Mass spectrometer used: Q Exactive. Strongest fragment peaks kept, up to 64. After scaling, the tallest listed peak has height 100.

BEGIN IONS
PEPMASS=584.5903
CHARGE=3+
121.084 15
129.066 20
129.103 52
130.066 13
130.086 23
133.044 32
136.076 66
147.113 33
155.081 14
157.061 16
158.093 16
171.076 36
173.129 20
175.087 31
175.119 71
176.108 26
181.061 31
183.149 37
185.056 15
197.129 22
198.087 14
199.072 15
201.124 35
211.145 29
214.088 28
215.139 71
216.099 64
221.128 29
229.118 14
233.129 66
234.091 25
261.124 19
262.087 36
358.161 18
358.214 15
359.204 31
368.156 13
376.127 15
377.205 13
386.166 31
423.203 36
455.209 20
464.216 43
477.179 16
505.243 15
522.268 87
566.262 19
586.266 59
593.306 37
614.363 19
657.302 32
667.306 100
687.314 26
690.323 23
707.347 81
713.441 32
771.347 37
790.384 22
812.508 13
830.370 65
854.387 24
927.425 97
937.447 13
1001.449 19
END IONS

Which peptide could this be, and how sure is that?
SQC[Carbamidomethyl]TPLFM[Oxidation]NAYTM[Oxidation]R
Confidence in the match: very high

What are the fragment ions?
133.044 -> imm C(cam), 136.076 -> imm Y, 158.093 -> y1-NH3, 175.119 -> y1, 198.087 -> b2-H2O, 199.072 -> b2-NH3, 216.099 -> b2, 358.214 -> int PLF, 359.204 -> y3-CH4SO, 376.127 -> b3, 423.203 -> y3, 477.179 -> b4, 505.243 -> int PLFM[Oxidation], 522.268 -> y4-CH4SO, 586.266 -> y4, 593.306 -> y5-CH4SO, 657.302 -> y5, 687.314 -> b6, 690.323 -> int PLFM[Oxidation]NA, 707.347 -> y6-CH4SO, 771.347 -> y6, 854.387 -> y7-CH4SO, 1001.449 -> y8-CH4SO

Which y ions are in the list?
y1, y3, y4, y5 and y6.

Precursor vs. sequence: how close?
Referenced to the computed m/z of 584.5898, the error is +0.8 ppm.

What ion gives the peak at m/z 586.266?
At m/z 586.266 the ion is y4, which denotes the last 4 residues (YTMR), charge 1+.

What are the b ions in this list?
b2, b3, b4 and b6.